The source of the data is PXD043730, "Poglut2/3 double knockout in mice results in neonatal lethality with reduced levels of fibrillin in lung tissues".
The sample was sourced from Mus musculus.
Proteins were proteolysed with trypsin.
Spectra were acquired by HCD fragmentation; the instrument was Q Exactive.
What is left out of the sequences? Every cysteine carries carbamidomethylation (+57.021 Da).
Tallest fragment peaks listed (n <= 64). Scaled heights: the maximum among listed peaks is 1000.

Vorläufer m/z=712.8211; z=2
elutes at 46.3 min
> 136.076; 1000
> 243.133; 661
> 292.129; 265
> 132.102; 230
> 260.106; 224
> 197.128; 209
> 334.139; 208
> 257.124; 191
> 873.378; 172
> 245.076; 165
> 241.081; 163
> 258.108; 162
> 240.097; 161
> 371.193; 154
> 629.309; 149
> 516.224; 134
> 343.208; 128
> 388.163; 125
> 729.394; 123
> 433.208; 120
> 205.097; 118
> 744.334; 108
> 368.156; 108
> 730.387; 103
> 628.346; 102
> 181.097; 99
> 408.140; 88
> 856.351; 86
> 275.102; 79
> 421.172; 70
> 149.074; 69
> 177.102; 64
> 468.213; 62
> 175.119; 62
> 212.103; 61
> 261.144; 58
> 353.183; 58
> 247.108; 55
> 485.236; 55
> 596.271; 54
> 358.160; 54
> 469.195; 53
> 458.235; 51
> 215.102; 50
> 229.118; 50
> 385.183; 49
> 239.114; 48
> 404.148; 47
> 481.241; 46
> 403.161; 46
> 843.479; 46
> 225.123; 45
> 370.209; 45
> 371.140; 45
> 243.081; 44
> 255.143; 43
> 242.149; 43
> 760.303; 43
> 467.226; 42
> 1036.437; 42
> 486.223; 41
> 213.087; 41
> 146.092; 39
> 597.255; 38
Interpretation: MQQQLDEYQEL
Chance of being right: 99%
Formula: C60H93N15O23S | Matched intensity: 63% | Bond coverage: 9 of 10 | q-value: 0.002 | From protein: Prelamin-A/C (Lmna, P48678) | Taxon: Mus musculus | Neutral mass: 1423.628 Da | Specificity: one end was not made by the enzyme
Assignments: 132.102 (y1); 261.144 (y2); 260.106 (b2); 388.163 (b3); 516.224 (b4); 629.309 (b5); 744.334 (b6); 873.378 (b7); 1036.437 (b8); 243.133 (y2-H2O); 371.193 (y3-H2O); 243.081 (b2-NH3); 371.140 (b3-NH3); 856.351 (b7-NH3); 229.118 (internal LD); 240.097 (internal QE-H2O); 242.149 (internal QL); 245.076 (internal DE); 257.124 (internal QQ); 258.108 (internal QE); 292.129 (internal YQ); 358.160 (internal LDE); 370.209 (internal QQL); 385.183 (internal QQQ); 403.161 (internal EYQ-H2O); 408.140 (internal DEY); 421.172 (internal EYQ); 485.236 (internal QQLD); 136.076 (imm. Y)